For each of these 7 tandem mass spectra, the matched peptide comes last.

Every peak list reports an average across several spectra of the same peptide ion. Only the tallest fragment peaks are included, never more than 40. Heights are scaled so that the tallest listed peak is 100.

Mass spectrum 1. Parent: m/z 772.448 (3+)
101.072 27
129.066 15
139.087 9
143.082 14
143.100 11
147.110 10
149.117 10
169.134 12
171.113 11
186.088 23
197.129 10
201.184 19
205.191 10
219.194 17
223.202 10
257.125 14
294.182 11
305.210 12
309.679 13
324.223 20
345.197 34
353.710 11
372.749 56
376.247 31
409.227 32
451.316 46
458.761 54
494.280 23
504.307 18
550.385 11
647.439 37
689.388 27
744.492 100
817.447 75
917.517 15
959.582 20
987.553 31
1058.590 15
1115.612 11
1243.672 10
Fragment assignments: 451.316 -> y1, 550.385 -> y2, 647.439 -> y3, 324.223 -> y3^2+, 744.492 -> y4, 372.749 -> y4^2+, 959.582 -> y7, 376.247 -> b1, 504.307 -> b2, 689.388 -> b4, 817.447 -> b5, 987.553 -> b7, 1058.590 -> b8, 1115.612 -> b9, 1243.672 -> b10, 129.066 -> internal AG, 143.082 -> internal AA, 169.134 -> internal PV-28, 171.113 -> internal VA, 186.088 -> internal NA, 197.129 -> internal PV, 257.125 -> internal AGQ, 294.182 -> internal PPV, 101.072 -> Q immonium, 305.210 -> intact tag
Leading candidate: (+304.21)-AQNAQVAAGQLGGTPPVK(+304.21)
Assignment confidence: 0.99
Other possibilities: none

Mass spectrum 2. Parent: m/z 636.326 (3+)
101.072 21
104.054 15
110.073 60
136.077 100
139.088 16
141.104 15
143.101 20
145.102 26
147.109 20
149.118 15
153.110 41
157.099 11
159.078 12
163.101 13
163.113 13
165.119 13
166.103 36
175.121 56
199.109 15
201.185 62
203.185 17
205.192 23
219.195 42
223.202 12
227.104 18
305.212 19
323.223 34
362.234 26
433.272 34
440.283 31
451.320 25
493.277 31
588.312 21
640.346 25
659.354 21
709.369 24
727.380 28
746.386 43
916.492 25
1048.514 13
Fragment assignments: 175.121 -> y1, 588.312 -> y5, 659.354 -> y6, 746.386 -> y7, 916.492 -> y9, 362.234 -> b1, 493.277 -> b2, 640.346 -> b3, 727.380 -> b4, 1048.514 -> b7, 709.369 -> b4-18, 101.072 -> Q immonium, 104.054 -> M immonium, 136.077 -> Y immonium, 305.212 -> intact tag
Leading candidate: (+304.21)-GMFSYTGLSAAQVDR
Assignment confidence: 0.99
Other possibilities: none

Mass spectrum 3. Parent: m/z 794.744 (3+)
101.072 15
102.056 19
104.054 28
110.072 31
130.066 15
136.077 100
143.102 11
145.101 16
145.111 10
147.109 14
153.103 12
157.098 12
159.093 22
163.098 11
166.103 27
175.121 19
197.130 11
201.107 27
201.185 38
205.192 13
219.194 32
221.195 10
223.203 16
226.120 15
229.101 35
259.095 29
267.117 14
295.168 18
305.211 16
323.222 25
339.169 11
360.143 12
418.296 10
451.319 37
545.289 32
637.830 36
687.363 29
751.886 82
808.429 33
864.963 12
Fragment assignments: 295.168 -> y2, 545.289 -> b7^2+, 637.830 -> b9^2+, 687.363 -> b10^2+, 751.886 -> b11^2+, 808.429 -> b12^2+, 864.963 -> b13^2+, 360.143 -> internal PMM, 101.072 -> Q immonium, 102.056 -> E immonium, 104.054 -> M immonium, 136.077 -> Y immonium, 305.211 -> intact tag
Leading candidate: (+304.21)-DRPMAVN(+0.98)GQVEILPMMYL
Assignment confidence: 0.90
Other possibilities: none

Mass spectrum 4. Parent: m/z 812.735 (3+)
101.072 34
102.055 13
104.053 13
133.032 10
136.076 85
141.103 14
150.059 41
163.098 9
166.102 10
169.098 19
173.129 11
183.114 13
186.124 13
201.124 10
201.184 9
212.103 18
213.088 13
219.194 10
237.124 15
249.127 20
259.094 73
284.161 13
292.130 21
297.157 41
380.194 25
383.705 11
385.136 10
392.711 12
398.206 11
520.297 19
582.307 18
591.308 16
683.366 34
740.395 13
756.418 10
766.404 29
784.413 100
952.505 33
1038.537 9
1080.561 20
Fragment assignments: 150.059 -> y1, 249.127 -> y2, 520.297 -> b3, 683.366 -> b4, 784.413 -> b5, 952.505 -> b7, 1080.561 -> b8, 766.404 -> b5-18, 756.418 -> a5, 141.103 -> internal PA-28, 169.098 -> internal PA, 173.129 -> internal TV-28, 183.114 -> internal TV-18, 201.124 -> internal TV, 292.130 -> internal YQ, 297.157 -> internal PAQ, 398.206 -> internal TPAQ, 101.072 -> Q immonium, 102.055 -> E immonium, 104.053 -> M immonium, 136.076 -> Y immonium
Leading candidate: (+304.21)-GGTYTPAQTVTLGDETYQVM
Assignment confidence: 0.90
Other possibilities: none

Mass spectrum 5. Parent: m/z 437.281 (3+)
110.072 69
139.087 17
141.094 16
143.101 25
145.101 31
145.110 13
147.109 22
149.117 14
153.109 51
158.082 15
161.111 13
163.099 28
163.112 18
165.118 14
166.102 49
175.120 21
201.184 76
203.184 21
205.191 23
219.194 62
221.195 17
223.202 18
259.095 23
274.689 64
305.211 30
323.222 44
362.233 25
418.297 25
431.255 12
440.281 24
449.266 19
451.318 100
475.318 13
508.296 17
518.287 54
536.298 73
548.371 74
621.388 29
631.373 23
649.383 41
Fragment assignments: 451.318 -> y1, 548.371 -> y2, 274.689 -> y2^2+, 362.233 -> b1, 449.266 -> b2, 536.298 -> b3, 649.383 -> b4, 431.255 -> b2-18, 518.287 -> b3-18, 631.373 -> b4-18, 621.388 -> a4, 305.211 -> intact tag
Leading candidate: (+304.21)-GSSLLPK(+304.21)
Assignment confidence: 0.99
Other possibilities: none

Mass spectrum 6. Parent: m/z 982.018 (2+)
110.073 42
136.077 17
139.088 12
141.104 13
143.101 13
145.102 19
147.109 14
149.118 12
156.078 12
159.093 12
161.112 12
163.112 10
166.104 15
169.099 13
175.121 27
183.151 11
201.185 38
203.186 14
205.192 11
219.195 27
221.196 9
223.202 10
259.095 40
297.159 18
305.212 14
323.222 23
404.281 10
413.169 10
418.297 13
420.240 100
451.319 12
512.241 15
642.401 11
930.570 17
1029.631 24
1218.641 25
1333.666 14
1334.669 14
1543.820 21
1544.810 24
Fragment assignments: 175.121 -> y1, 642.401 -> y6, 1218.641 -> y11, 1333.666 -> y12, 1543.820 -> y14, 420.240 -> b1, 305.212 -> intact tag, 1334.669 -> y12 M+1, 1544.810 -> y14 M+1
Leading candidate: (+304.21)-DPLN(+0.98)SMMNIPAVLSR
Assignment confidence: 0.85
Other possibilities: another sequence or form 0.15

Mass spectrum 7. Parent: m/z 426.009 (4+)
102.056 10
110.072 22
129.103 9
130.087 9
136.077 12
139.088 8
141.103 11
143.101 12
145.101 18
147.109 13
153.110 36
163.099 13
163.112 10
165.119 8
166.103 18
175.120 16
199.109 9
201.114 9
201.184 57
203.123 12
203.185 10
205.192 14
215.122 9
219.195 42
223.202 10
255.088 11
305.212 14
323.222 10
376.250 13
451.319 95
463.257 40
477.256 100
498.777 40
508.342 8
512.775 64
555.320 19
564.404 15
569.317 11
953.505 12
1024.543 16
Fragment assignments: 451.319 -> y1, 564.404 -> y2, 376.250 -> b1, 953.505 -> b5, 477.256 -> b5^2+, 1024.543 -> b6, 512.775 -> b6^2+, 569.317 -> b7^2+, 102.056 -> E immonium, 136.077 -> Y immonium, 305.212 -> intact tag
Leading candidate: (+304.21)-AYREEAIIK(+304.21)
Assignment confidence: 0.99
Other possibilities: none

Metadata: The sample derives from Escherichia coli. Peptide fragmentation: HCD.